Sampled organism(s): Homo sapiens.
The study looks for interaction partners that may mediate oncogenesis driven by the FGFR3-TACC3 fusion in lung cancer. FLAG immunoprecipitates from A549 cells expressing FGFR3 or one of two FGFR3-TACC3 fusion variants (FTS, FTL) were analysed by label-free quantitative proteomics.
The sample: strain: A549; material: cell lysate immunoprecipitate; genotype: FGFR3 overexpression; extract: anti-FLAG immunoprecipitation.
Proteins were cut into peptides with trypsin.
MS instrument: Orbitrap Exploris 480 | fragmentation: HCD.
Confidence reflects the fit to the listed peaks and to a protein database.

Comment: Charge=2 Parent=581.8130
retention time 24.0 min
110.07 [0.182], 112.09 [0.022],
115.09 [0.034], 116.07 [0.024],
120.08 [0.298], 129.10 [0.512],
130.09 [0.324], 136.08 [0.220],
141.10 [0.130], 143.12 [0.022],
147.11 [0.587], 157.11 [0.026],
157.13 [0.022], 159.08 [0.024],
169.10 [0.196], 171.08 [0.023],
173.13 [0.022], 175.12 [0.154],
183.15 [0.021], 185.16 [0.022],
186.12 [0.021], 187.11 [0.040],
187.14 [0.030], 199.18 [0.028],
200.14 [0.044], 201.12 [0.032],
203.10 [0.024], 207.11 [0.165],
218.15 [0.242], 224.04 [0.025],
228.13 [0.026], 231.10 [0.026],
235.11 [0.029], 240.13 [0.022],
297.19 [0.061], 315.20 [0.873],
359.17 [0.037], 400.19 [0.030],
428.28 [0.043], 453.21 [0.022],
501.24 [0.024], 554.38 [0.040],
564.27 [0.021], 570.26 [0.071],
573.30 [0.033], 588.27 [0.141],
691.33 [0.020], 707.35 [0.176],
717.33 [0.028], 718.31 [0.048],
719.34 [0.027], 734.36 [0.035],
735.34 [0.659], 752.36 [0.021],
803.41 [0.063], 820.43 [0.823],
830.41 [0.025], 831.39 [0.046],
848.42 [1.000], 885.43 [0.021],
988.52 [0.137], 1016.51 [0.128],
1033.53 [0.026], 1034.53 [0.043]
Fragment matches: 147.11 (y1), 218.15 (y2), 315.20 (y3), 428.28 (y4), 400.19 (b3), 501.24 (b4), 588.27 (b5), 735.34 (b6), 848.42 (b7), 1016.51 (b9), 129.10 (y1-H2O), 130.09 (y1-NH3), 200.14 (y2-H2O), 201.12 (y2-NH3), 297.19 (y3-H2O), 570.26 (b5-H2O), 717.33 (b6-H2O), 718.31 (b6-NH3), 359.17 (b6-H2O++), 830.41 (b7-H2O), 831.39 (b7-NH3), 707.35 (a6), 820.43 (a7), 988.52 (a9), 573.30 (precursor-NH3++), 141.10 (internal PA-CO), 169.10 (internal PA), 203.10 (internal ET-CO), 207.11 (internal SF-CO), 231.10 (internal ET), 235.11 (internal SF), 112.09 (immonium R-NH3), 120.08 (immonium F)
Candidates, best first:
- RNETSFLPAK - 99%
Elemental formula: C51H83N15O16 | Mass error: -2.4 ppm | Share of listed intensity explained: 84% | Cleavages seen: 7 of 9 | Observed mass: 1161.611 Da